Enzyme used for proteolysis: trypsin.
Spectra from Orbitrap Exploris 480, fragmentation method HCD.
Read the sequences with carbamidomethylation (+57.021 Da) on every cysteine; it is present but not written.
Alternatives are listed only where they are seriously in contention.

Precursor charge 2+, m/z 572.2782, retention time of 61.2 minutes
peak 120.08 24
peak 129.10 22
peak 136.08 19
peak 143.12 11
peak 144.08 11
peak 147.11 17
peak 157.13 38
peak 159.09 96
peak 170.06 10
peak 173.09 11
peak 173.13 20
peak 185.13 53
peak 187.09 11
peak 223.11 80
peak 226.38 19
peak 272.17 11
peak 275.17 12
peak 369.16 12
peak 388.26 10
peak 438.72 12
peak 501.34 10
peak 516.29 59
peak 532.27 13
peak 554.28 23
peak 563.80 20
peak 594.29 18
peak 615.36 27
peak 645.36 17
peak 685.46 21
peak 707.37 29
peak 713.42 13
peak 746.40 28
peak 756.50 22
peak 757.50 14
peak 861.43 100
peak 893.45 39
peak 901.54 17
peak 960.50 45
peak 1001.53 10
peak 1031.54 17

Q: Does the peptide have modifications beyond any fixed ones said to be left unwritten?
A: No, nothing to report.

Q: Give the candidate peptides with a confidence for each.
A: SYWLDNFAK, confident

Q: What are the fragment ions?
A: 120.08 imm F, 129.10 y1-H2O, 136.08 imm Y, 147.11 y1, 159.09 imm W, 223.11 a2, 438.72 y7-NH3++, 594.29 y5, 707.37 y6, 893.45 y7
Likely interfering peptide: EAWAAIIIQK [z=2] - 275.17 y2, 388.26 y3, 501.34 y4, 685.46 y6, 756.50 y7